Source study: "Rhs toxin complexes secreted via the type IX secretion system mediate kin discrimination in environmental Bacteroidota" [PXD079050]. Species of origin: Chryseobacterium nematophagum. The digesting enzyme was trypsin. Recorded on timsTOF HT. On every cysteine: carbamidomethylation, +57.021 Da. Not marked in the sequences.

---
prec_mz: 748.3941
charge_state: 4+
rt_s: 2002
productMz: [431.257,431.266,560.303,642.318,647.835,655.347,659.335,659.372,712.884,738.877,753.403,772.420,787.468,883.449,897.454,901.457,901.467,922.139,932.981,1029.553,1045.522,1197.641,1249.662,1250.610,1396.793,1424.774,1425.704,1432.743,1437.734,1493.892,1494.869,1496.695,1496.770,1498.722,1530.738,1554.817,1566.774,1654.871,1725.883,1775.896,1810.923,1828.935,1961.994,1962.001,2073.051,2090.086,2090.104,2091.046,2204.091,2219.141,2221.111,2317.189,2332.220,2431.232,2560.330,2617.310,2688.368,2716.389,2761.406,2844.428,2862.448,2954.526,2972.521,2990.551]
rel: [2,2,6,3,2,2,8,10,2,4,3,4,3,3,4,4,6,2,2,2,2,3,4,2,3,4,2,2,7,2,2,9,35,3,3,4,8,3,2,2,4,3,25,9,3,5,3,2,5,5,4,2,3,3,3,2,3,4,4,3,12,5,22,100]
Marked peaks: y4 = 431.257, y5 +E = 560.303, y6 +V = 659.372, y7 +K = 787.468, y11 = 1249.662, y13 +TS = 1437.734, y14 +E = 1566.774, y16++ +NI = 897.454, y17++ +A = 932.981, y18 +P = 1961.994, y19 +K = 2090.086, y20 +E = 2219.141, y25 = 2761.406, y26 +T = 2862.448, b6 = 659.335, b7 +L = 772.420, b8 +E = 901.467, b9 +K = 1029.553, b11 +PA = 1197.641, b13 +NI = 1424.774, b13++ = 712.884, b15 +ET = 1654.871, b17 +SS = 1828.935, b19++ +FN = 1045.522, b20 +N = 2204.091, b21 +K = 2332.220, b22 +V = 2431.232, b23 +E = 2560.330, b24 +G = 2617.310, b25 +V = 2716.389, b26 +Q = 2844.428, y16-H2O = 1775.896, b6-NH3 = 642.318, b8-H2O = 883.449, b12-NH3++ = 647.835, b17-H2O = 1810.923, b19-NH3 = 2073.051, a25 = 2688.368, p = 2990.551
Peptide: KTSDNILEKPANIETSSFNNKVEGVQK
Reliability: confident, 99%
Not ruled out: none
Mods: none
Elemental formula: C128H212N36O46
Theoretical neutral mass: 2989.5356 Da
Mass error: +3.9 ppm
Intensity explained: 68%
Bond coverage: 21 of 26
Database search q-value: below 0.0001
Protein match: Uncharacterized protein (D1632_04940, A0A3M7LCN5)
Protein's organism: Chryseobacterium nematophagum